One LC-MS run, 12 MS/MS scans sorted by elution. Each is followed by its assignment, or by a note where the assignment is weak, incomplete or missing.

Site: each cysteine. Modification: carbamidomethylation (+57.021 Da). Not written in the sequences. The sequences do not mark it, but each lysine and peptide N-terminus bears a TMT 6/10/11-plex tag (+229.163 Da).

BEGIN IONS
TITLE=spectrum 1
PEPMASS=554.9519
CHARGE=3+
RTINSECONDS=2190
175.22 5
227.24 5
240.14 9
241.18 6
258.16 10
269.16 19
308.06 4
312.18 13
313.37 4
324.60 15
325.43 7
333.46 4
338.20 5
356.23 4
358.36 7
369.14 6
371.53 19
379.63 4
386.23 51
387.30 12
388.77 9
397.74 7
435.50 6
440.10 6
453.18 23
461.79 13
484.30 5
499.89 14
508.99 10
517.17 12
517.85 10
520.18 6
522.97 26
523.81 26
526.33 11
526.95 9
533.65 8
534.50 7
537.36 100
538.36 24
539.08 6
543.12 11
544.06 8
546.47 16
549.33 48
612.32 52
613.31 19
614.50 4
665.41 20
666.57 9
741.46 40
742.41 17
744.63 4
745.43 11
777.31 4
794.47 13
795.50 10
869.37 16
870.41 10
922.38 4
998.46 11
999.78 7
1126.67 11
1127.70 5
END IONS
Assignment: GVPEQ(deam)QEQPQHR (confidence 0.95)
Mods: deamidation on Q5
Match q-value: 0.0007
Protein's organism: Paratrimastix pyriformis
Observed mass: 1661.834 Da
Stretches of unproven order: G1-V2, P3-E4, P9-Q10
Peak labels: 537.36: y_4; 612.32: b_9 2+ or b_4; 386.23: b_2; 549.33: parent-H2O 3+; 741.46: b_5; 538.36: y_4 isotope; 665.41: y_5; 269.16: y_4 2+; 742.41: b_5 isotope; 869.37: b_6; 499.89: b_7 2+; 794.47: y_6; 312.18: y_2; 461.79: y_7 2+; 387.30: b_2 isotope; 1126.67: b_8; 998.46: b_7; 526.33: y_8 2+; 870.41: b_6 isotope; 666.57: y_5 isotope; 397.74: y_6 2+; 358.36: a_2; 435.50: b_6 2+; 1127.70: b_8 isotope; 175.22: y_1; 333.46: y_5 2+; 922.38: y_7

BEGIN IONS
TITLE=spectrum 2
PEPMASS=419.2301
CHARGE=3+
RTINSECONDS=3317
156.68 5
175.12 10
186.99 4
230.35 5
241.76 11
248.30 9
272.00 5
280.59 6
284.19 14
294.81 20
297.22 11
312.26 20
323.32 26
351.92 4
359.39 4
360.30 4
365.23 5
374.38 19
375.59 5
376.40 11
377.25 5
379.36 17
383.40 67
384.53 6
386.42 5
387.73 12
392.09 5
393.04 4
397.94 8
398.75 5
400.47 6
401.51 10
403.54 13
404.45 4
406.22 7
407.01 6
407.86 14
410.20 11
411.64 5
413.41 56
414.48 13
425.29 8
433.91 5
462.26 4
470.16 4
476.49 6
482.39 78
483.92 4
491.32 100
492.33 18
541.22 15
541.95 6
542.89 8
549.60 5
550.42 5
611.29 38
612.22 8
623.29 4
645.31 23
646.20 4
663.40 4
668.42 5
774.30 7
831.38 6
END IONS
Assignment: FNPGQ(deam)GIHR (confidence 0.99)
Mods: deamidation on Q5
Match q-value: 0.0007
Protein's organism: Paratrimastix pyriformis
Observed mass: 1254.668 Da
Stretches of unproven order: F1-N2
Peak labels: 491.32: b_2; 482.39: y_4; 383.40: y_7 2+; 413.41: parent-H2O 3+; 611.29: y_5; 323.32: b_4 2+; 645.31: b_4; 312.26: y_2; 294.81: b_3 2+; 492.33: b_2 isotope; 541.22: b_8 2+; 387.73: b_5 2+; 241.76: y_4 2+; 175.12: y_1; 425.29: y_3; 612.22: y_5 isotope; 774.30: b_5; 831.38: b_6; 668.42: y_6; 646.20: b_4 isotope

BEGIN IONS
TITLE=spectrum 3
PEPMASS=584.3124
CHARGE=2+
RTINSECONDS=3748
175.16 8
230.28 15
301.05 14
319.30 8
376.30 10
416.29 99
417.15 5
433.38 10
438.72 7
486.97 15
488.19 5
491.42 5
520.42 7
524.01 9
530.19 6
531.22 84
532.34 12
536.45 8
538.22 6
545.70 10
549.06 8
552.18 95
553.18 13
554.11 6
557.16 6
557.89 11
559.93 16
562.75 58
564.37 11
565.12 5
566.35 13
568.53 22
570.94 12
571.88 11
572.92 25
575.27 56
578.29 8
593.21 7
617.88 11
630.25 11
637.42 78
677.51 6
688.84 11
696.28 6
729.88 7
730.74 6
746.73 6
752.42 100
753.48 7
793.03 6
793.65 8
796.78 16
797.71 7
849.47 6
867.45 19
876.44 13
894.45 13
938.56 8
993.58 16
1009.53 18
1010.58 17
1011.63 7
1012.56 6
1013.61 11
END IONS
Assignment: AN(deam)DVYTVR (confidence 0.99)
Mods: deamidation on N2
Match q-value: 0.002
Protein's organism: Paratrimastix pyriformis
Observed mass: 1166.610 Da
Stretches of unproven order: Y5-T6
Peak labels: 752.42: y_6; 416.29: b_2; 531.22: b_3; 637.42: y_5; 575.27: parent-H2O 2+; 867.45: y_7; 993.58: b_7; 894.45: b_6; 876.44: b_6-H2O; 532.34: b_3 isotope; 630.25: b_4; 319.30: y_5 2+; 175.16: y_1; 520.42: y_4-H2O; 753.48: y_6 isotope; 849.47: y_7-H2O; 538.22: y_4; 417.15: b_2 isotope

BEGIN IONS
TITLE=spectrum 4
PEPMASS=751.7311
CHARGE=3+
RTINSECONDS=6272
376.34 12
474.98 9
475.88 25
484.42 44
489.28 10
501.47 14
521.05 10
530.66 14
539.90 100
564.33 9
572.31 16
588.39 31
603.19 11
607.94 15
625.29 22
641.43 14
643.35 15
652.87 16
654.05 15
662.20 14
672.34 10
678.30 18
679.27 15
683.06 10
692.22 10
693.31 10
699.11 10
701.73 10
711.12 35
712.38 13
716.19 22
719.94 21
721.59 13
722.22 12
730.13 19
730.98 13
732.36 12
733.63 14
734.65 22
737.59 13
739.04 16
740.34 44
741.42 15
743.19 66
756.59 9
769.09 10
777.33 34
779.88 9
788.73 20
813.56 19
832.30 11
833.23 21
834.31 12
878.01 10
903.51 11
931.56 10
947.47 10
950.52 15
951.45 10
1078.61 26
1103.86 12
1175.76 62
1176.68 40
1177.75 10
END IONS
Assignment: LANLN(deam)GHQPMGIVGGGGFQR (confidence 0.95)
Mods: deamidation on N5
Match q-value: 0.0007
Protein's organism: Paratrimastix pyriformis
Observed mass: 2252.171 Da
Stretches of unproven order: L1-L4, Q8-M10, G11-I12, G16-R20
Peak labels: 539.90: y_11 2+ or b_8 2+; 1175.76: b_9 or y_12; 777.33: y_8; 588.39: y_12 2+ or b_9 2+; 1078.61: y_11 or b_8; 475.88: b_7 2+; 788.73: b_13 2+; 813.56: b_6; 678.30: y_7; 739.04: b_12 2+; 950.52: b_7; 641.43: b_4; 947.47: y_10; 489.28: y_4-H2O; 951.45: b_7 isotope; 564.33: y_5; 756.59: b_5

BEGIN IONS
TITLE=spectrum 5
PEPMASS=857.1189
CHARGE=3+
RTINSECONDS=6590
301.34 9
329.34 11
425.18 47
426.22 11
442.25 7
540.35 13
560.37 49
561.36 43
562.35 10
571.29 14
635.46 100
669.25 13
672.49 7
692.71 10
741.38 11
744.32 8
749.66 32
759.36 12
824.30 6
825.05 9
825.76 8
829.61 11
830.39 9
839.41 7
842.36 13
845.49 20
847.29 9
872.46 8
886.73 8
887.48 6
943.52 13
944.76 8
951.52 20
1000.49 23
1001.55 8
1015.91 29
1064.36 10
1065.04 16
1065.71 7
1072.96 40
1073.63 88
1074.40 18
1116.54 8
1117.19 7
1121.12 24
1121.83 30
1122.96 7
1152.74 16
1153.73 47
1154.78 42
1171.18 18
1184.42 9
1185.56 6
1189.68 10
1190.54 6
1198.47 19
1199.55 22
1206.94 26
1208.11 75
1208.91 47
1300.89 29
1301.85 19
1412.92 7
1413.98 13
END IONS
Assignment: VIETSLAELN(deam)KNEEDSYR (confidence 0.95)
Mods: deamidation on N10
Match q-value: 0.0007
Protein's organism: Paratrimastix pyriformis
Observed mass: 2568.335 Da
Stretches of unproven order: S5-L6, L9-N10
Peak labels: 635.46: y_8 2+; 425.18: y_3; 1072.96: b_15 2+ or b_8; 749.66: y_10 2+; 1015.91: b_14 2+; 1300.89: b_10; 1121.12: y_17 2+; 1000.49: y_15 2+; 951.52: b_13 2+; 1301.85: b_10 isotope; 1198.47: b_17 2+; 669.25: y_5; 943.52: b_7; 540.35: y_4; 426.22: y_3 isotope; 329.34: b_1; 829.61: b_11 2+; 1064.36: b_15-H2O 2+ or y_16 2+; 301.34: a_1; 886.73: b_12 2+; 1116.54: b_16 2+; 872.46: b_6; 442.25: b_2; 672.49: b_4

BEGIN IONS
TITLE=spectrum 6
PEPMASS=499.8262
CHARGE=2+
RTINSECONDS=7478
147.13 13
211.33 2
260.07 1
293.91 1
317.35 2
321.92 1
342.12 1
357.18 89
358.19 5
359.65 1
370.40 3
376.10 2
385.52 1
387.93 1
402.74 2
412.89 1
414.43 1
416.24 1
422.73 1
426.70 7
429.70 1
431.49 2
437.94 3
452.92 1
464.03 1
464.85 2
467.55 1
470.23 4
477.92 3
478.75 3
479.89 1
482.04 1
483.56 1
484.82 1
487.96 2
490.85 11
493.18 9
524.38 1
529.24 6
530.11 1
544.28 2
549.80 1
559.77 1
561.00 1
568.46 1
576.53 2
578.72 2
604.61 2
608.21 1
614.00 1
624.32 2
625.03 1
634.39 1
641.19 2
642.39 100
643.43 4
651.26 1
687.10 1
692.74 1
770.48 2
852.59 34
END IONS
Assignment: SVIIPIQ (confidence 0.99)
Mods: only the fixed ones
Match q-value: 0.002
Observed mass: 997.638 Da
Stretches of unproven order: S1-I3, P5-I6
Peak labels: 642.39: b_4; 357.18: y_3; 852.59: b_6; 147.13: y_1; 490.85: parent-H2O 2+; 529.24: b_3; 358.19: y_3 isotope; 643.43: b_4 isotope; 470.23: y_4; 530.11: b_3 isotope

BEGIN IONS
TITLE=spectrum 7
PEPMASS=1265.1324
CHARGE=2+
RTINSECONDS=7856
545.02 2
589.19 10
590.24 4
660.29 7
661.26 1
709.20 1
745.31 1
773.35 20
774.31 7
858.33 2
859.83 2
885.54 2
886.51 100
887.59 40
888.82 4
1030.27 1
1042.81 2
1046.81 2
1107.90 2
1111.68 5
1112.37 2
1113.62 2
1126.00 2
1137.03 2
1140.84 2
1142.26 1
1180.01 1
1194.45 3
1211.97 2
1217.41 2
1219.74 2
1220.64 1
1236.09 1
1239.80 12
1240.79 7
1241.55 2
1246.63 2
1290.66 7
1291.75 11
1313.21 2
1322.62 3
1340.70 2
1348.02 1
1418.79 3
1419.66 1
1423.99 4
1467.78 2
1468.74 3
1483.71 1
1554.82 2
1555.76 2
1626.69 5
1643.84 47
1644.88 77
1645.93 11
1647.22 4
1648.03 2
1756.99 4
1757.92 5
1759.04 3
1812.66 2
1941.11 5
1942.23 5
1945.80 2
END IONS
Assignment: ETEALLPQQPSPYQ(deam)GAPSDLSA (confidence 0.40)
Observed mass: 2528.250 Da
Peak labels: 886.51: b_6; 1643.84: y_16; 887.59: b_6 isotope; 773.35: b_5; 1239.80: b_9; 589.19: y_6 or b_3; 1240.79: b_9 isotope; 1290.66: y_13; 774.31: b_5 isotope; 1757.92: y_17 isotope; 1626.69: y_16-NH3; 1111.68: b_8; 1756.99: y_17; 1423.99: b_11; 1418.79: y_14; 1419.66: y_14 isotope

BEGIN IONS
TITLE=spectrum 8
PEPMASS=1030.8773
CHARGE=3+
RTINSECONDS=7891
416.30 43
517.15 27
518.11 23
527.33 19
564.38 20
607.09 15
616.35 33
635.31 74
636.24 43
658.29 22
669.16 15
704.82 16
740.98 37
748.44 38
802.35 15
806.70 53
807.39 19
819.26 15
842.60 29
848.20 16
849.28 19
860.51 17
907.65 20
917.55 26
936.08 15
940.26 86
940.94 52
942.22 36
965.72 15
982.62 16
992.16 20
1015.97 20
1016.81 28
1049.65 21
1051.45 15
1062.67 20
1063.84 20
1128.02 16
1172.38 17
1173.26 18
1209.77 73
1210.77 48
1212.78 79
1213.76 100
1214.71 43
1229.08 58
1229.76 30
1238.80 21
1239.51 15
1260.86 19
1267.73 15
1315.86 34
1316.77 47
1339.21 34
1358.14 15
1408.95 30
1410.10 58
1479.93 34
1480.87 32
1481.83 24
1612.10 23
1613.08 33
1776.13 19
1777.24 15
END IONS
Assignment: AGEMTQ(deam)PAPVPVAPAQPGVATAALPSFER (confidence 0.80)
Observed mass: 3089.610 Da
Peak labels: 940.26: y_19 2+; 1212.78: b_10; 635.31: y_5; 1229.08: b_24 2+; 806.70: y_16 2+; 748.44: y_6; 1315.86: y_13; 1479.93: b_13; 1480.87: b_13 isotope; 1408.95: b_12; 1016.81: b_8; 917.55: a_7; 1612.10: y_16; 1062.67: y_10; 1776.13: b_16; 1172.38: b_23 2+; 1128.02: b_22-H2O 2+; 607.09: b_10 2+; 965.72: b_18 2+; 1777.24: b_16 isotope

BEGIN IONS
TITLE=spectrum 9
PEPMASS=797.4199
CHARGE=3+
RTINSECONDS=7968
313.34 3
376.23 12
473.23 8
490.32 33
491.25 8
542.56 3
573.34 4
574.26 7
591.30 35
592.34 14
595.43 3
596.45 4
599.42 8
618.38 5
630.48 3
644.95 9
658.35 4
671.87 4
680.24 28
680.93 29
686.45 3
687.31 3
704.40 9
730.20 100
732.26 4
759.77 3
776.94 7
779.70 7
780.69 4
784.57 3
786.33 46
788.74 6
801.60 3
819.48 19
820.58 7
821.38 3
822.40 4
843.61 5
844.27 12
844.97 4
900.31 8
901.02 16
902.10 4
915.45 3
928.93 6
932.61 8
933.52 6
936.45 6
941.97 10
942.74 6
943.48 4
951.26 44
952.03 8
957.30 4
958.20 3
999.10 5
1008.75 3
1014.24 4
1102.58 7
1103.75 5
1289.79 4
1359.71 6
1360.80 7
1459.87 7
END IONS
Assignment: TGVNEPDCWAVLDLTNK (confidence 0.99)
Mods: only the fixed ones
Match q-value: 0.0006
Protein's organism: Paratrimastix pyriformis
Observed mass: 2389.238 Da
Stretches of unproven order: T1-A10
Peak labels: 730.20: b_11 2+ or b_5; 786.33: b_12 2+; 951.26: b_15 2+; 591.30: y_3; 490.32: y_2; 680.24: b_10 2+; 819.48: y_5; 592.34: y_3 isotope; 376.23: y_1; 844.27: b_13 2+; 941.97: b_15-H2O 2+; 644.95: y_9 2+ or b_9 2+; 704.40: y_4; 900.31: b_14 2+; 932.61: y_6; 491.25: y_2 isotope; 473.23: y_2-NH3; 820.58: y_5 isotope; 574.26: y_3-NH3; 1359.71: b_10; 933.52: y_6 isotope; 915.45: y_6-NH3; 686.45: y_4-H2O

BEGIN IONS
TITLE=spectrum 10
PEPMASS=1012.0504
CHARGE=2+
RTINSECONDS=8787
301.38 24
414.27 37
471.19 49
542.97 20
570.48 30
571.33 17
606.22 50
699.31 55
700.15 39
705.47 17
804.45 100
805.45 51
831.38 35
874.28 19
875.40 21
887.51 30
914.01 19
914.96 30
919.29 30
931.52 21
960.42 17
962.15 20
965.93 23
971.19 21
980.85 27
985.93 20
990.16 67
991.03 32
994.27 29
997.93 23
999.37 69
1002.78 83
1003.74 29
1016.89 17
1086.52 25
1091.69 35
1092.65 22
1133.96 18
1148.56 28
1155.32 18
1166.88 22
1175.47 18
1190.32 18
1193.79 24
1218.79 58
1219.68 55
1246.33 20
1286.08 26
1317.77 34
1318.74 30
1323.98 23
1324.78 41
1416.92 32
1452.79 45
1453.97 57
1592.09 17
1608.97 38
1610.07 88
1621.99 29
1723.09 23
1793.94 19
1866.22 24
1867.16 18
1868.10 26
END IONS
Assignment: AIGVEMTTADVVGFLNR at M+1 (confidence 0.99)
Mods: only the fixed ones
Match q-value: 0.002
Protein's organism: Paratrimastix pyriformis
Observed mass: 2022.086 Da (M+1 peak)
Stretches of unproven order: M6-T7, T8-A9, G13-R17
Peak labels: 804.45: y_7; 1002.78: parent-H2O 2+; 1218.79: b_10; 699.31: b_5; 1219.68: b_10 isotope; 805.45: y_7 isotope; 606.22: y_5; 471.19: b_3; 1452.79: y_13; 1608.97: y_15; 414.27: b_2; 1091.69: y_10; 1317.77: b_11; 1416.92: b_12; 1318.74: b_11 isotope; 919.29: y_8; 570.48: b_4; 301.38: b_1; 1092.65: y_10 isotope; 931.52: b_7; 705.47: y_6

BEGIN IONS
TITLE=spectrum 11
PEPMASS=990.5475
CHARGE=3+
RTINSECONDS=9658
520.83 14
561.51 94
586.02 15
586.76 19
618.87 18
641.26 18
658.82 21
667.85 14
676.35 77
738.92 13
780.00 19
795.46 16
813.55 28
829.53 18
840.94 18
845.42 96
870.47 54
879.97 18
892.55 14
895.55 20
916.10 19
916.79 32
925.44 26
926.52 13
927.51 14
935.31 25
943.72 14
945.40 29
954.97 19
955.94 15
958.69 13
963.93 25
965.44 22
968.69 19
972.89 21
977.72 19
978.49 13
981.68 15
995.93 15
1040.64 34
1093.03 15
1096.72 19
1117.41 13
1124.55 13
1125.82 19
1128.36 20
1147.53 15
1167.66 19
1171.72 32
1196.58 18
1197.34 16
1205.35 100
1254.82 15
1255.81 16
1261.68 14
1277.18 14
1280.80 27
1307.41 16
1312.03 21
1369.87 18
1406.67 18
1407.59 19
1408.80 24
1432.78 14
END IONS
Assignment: AVQGLNLDMYGGQILALLGHN(deam)GAGK (confidence 0.90)
Mods: deamidation on N21
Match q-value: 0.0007
Protein's organism: Paratrimastix pyriformis
Observed mass: 2968.621 Da
Stretches of unproven order: A1-D8, Y10-I14, G22-K25
Peak labels: 1205.35: b_21 2+; 845.42: b_14 2+; 561.51: y_4; 676.35: y_5; 870.47: y_7; 1040.64: b_8; 1171.72: b_9; 813.55: y_6; 1280.80: y_11; 1096.72: y_9; 1167.66: y_10; 795.46: y_6-H2O or b_6-NH3

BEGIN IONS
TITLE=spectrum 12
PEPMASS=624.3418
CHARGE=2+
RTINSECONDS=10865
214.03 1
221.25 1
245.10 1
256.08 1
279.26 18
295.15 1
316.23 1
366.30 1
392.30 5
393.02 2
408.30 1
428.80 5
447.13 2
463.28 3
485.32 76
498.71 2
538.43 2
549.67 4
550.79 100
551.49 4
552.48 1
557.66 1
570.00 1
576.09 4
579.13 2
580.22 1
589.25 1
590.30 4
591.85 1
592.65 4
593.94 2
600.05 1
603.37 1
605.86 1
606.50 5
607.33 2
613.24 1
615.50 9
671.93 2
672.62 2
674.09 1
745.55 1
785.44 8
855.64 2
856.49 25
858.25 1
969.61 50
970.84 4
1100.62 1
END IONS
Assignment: LDDVLALME (confidence 0.99)
Mods: only the fixed ones
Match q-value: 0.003
Protein's organism: Paratrimastix pyriformis
Observed mass: 1246.669 Da
Stretches of unproven order: L1-L5, M8-E9
Peak labels: 969.61: b_7; 856.49: b_6; 279.26: y_2; 615.50: parent-H2O 2+; 785.44: b_5; 392.30: y_3; 463.28: y_4

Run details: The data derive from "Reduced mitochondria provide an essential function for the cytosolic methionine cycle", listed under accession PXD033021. The sample comes from Paratrimastix pyriformis. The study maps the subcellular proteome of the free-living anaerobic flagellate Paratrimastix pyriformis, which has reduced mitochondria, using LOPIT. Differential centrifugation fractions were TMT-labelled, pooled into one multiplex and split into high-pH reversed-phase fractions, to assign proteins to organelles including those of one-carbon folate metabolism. Recorded for this sample: material: cells; tmt channels: differential centrifugation subcellular fractions (LOPIT). The proteins had been digested by trypsin. Fragmentation: CID; instrument: Orbitrap Fusion. Fragment tolerance: 0.5 m/z.